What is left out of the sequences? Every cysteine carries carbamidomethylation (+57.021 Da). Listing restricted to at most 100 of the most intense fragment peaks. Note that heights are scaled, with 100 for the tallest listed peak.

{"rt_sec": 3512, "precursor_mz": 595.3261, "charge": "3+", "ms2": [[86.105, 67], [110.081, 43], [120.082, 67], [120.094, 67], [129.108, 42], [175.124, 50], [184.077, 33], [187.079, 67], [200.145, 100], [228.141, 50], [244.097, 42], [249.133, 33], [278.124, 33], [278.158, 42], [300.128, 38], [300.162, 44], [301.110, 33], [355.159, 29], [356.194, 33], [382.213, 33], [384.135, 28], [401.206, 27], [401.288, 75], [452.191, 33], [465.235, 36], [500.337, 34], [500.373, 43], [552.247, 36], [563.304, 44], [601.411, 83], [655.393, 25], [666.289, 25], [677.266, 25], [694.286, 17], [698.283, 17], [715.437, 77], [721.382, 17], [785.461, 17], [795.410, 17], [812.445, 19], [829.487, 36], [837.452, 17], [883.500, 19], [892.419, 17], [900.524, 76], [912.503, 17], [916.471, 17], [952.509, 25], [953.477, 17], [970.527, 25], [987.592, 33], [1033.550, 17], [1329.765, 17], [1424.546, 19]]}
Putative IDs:
- NIQVGEGVSANNTVLLR (99%)
Elemental formula: C75H130N24O26
Calculated monoisotopic mass: 1782.9588 Da
Precursor error: -1.3 ppm
Explained intensity: 41%
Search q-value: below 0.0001
Precursor neutral mass: 1782.956 Da
Peak labels:
  175.124 y1
  200.145 a2
  228.141 b2
  244.097 internal GEG
  356.194 b3
  401.288 y3
  500.373 y4
  563.304 y11-H2O²⁺
  601.411 y5
  715.437 y6
  812.445 y7-NH3
  829.487 y7
  883.500 y8-NH3
  900.524 y8
  970.527 y9-NH3
  987.592 y9
  1329.765 y13

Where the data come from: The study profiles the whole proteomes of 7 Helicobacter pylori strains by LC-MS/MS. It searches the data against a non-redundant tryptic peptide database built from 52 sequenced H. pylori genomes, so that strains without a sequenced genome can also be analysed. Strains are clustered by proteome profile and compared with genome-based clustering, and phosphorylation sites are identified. Sample conditions: organism: Helicobacter pylori. Digestion of the proteins employed trypsin.